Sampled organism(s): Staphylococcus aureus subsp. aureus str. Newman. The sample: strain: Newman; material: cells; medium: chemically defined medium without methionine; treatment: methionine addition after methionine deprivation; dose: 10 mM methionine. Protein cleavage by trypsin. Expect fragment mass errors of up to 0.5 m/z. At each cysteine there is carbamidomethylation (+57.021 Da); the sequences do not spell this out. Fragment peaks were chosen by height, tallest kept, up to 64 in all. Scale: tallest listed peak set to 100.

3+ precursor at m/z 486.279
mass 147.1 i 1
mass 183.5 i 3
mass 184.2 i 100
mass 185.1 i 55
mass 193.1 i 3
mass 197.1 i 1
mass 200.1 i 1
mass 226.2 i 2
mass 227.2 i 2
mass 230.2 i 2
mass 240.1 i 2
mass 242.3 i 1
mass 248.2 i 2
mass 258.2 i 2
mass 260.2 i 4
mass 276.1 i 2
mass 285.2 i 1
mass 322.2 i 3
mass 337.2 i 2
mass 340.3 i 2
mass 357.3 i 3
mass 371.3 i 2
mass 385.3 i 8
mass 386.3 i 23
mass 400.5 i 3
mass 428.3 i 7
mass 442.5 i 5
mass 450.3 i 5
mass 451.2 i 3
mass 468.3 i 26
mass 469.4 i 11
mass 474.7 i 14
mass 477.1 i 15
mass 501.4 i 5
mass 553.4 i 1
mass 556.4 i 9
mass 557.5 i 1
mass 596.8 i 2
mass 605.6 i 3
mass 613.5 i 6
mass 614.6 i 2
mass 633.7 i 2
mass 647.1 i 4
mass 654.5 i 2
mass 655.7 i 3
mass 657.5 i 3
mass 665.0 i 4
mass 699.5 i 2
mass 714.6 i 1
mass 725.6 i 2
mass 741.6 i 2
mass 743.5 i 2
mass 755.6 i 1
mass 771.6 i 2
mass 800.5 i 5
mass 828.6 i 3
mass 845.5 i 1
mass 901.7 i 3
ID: RSIAQTGNKPGVTK (prob. 99%)
Monoisotopic mass: 1455.8158 Da
Cleavages seen: 8 of 13
Species: Staphylococcus aureus
Observed mass: 1455.815 Da
Residues whose order the peaks leave open: R1-I3, P10-V12, T13-K14
Identified fragments:
mass 147.1 i 1 ion unassigned
mass 183.5 i 3 ion unassigned
mass 184.2 i 100 ion unassigned
mass 185.1 i 55 ion unassigned
mass 193.1 i 3 ion unassigned
mass 197.1 i 1 ion unassigned
mass 200.1 i 1 ion unassigned
mass 226.2 i 2 ion unassigned
mass 227.2 i 2 ion unassigned
mass 230.2 i 2 ion unassigned
mass 240.1 i 2 ion unassigned
mass 242.3 i 1 ion unassigned
mass 248.2 i 2 ion unassigned
mass 258.2 i 2 ion unassigned
mass 260.2 i 4 ion unassigned
mass 276.1 i 2 ion unassigned
mass 285.2 i 1 ion unassigned
mass 322.2 i 3 ion unassigned
mass 337.2 i 2 ion unassigned
mass 340.3 i 2 ion unassigned
mass 357.3 i 3 ion b3
mass 371.3 i 2 ion unassigned
mass 385.3 i 8 ion unassigned
mass 386.3 i 23 ion y4-H2O
mass 400.5 i 3 ion unassigned
mass 428.3 i 7 ion b4
mass 442.5 i 5 ion unassigned
mass 450.3 i 5 ion unassigned
mass 451.2 i 3 ion unassigned
mass 468.3 i 26 ion unassigned
mass 469.4 i 11 ion unassigned
mass 474.7 i 14 ion unassigned
mass 477.1 i 15 ion unassigned
mass 501.4 i 5 ion y5
mass 553.4 i 1 ion unassigned
mass 556.4 i 9 ion b5
mass 557.5 i 1 ion b5 iso1
mass 596.8 i 2 ion unassigned
mass 605.6 i 3 ion b12(2+)
mass 613.5 i 6 ion unassigned
mass 614.6 i 2 ion unassigned
mass 633.7 i 2 ion unassigned
mass 647.1 i 4 ion unassigned
mass 654.5 i 2 ion unassigned
mass 655.7 i 3 ion unassigned
mass 657.5 i 3 ion b6
mass 665.0 i 4 ion unassigned
mass 699.5 i 2 ion unassigned
mass 714.6 i 1 ion unassigned
mass 725.6 i 2 ion unassigned
mass 741.6 i 2 ion unassigned
mass 743.5 i 2 ion y7
mass 755.6 i 1 ion unassigned
mass 771.6 i 2 ion unassigned
mass 800.5 i 5 ion y8
mass 828.6 i 3 ion b8
mass 845.5 i 1 ion unassigned
mass 901.7 i 3 ion y9